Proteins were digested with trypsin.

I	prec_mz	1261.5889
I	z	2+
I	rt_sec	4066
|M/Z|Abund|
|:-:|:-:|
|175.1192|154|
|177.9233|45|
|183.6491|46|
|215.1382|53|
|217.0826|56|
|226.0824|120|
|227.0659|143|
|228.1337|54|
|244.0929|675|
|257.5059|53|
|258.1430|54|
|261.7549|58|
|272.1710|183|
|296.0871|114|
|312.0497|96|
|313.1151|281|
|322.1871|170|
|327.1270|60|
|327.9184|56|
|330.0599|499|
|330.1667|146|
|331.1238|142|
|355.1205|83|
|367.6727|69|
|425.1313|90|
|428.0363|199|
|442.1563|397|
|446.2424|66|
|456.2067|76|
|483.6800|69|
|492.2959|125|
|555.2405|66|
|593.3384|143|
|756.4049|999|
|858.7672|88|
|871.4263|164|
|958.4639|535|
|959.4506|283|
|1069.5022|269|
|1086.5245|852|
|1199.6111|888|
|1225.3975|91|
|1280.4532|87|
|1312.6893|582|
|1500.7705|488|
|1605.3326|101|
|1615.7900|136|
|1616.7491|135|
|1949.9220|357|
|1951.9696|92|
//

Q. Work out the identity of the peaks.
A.
ion	m/z
y1 +R	175.1192
y2 +F	322.1871
y4 +GL	492.2959
y5 +T	593.3384
y6 +Y	756.4049
y7 +D	871.4263
y8 +S	958.4639
y9 +Q	1086.5245
y10 +L	1199.6111
y11 +L	1312.6893
y13 +ST	1500.7705
y14 +D	1615.7900
y17 +GNY	1949.9220
b2 +DQ	244.0929
b3 +S	331.1238
y9-NH3	1069.5022
b2-H2O	226.0824
b2-NH3	227.0659
b3-H2O	313.1151
b4-H2O	442.1563
b5-H2O	555.2405
int. TL	215.1382
int. SE	217.0826
int. SEI	330.1667

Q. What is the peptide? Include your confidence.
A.
* DQSEIGNYDSTLLQSDYTGLFR 99%

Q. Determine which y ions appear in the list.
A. y1, y2, y4, y5, y6, y7, y8, y9, y10, y11, y13, y14 and y17.

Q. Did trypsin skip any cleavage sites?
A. There are none.